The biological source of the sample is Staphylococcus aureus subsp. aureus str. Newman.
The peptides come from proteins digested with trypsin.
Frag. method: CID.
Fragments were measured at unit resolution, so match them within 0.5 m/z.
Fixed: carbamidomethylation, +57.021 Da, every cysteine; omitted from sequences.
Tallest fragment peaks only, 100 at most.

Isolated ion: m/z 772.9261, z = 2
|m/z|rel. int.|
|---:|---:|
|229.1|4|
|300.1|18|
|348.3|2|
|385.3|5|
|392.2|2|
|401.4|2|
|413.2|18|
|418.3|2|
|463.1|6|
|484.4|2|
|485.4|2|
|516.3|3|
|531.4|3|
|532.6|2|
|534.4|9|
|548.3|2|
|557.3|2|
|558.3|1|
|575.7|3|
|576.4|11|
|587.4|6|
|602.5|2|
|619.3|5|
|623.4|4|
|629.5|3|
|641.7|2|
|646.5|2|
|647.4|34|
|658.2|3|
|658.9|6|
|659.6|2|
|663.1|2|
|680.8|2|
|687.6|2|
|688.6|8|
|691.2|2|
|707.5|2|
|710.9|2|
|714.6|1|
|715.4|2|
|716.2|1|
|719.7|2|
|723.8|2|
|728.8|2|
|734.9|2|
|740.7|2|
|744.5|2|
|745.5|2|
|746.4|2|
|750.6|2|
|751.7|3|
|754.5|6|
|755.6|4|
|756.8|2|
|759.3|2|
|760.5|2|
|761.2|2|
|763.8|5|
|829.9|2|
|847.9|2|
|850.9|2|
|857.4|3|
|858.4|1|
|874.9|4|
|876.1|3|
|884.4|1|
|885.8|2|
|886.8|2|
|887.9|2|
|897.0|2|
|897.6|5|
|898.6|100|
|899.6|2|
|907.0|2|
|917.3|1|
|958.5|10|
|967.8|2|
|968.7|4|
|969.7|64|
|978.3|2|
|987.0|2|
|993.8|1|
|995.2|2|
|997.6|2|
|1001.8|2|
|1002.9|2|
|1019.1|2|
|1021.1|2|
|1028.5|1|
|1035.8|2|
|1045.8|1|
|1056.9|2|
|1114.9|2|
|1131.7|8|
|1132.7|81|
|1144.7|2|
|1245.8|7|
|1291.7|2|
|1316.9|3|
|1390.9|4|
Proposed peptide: DIAIYAPLTGEFVK[Label:13C(6)15N(2)]
Estimated probability: 0.99
Chemical formula: C67[13C]6H113N13[15N]2O21 | Error: -0.1 ppm | Share of listed intensity explained: 67% | Cleavages seen: 8 of 13 | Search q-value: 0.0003 | Measured neutral mass: 1543.838 Da | Order not fixed by the main ion series: D1-I2, P7-L8, G10-V13
Peak identities: [(587.4, "y(5)"), (688.6, "y(6) +T"), (898.6, "y(8) +PL"), (969.7, "y(9) +A"), (1132.7, "y(10) +Y"), (1245.8, "y(11) +I"), (623.4, "y(11)^2+"), (1316.9, "y(12) +A"), (658.9, "y(12)^2+"), (229.1, "b(2) +DI"), (300.1, "b(3) +A"), (413.2, "b(4) +I"), (576.4, "b(5) +Y"), (647.4, "b(6) +A"), (958.5, "b(9) +PLT"), (1390.9, "b(13)"), (629.5, "b(6)-H2O"), (385.3, "a(4)"), (899.6, "y(8) iso1")]